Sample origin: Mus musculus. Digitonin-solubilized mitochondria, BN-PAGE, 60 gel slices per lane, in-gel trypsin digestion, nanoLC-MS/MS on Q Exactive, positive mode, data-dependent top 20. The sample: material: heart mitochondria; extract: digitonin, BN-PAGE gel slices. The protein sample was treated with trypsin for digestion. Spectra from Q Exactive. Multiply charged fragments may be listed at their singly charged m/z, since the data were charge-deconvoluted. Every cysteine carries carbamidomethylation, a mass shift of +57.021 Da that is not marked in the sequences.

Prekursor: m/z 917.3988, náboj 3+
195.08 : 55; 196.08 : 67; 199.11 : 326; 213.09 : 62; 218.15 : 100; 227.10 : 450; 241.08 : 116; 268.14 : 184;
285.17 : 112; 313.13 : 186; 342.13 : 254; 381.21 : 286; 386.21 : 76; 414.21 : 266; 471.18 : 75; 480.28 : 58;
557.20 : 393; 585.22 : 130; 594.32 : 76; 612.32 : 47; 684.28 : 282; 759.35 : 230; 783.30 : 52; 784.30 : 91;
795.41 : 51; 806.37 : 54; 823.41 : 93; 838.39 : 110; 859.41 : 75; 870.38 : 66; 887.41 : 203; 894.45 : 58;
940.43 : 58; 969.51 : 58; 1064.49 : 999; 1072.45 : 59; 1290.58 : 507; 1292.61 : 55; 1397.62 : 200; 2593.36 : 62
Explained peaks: 195.08 [b2-H2O], 213.09 [b2], 381.21 [y3], 759.35 [y12++], 940.43 [y15++]
Possible sequences:
- (pyro)-QTHTM(ox)DSAQYAEFCESRQLSFSK - 60%
Neutral mass: 2749.175 Da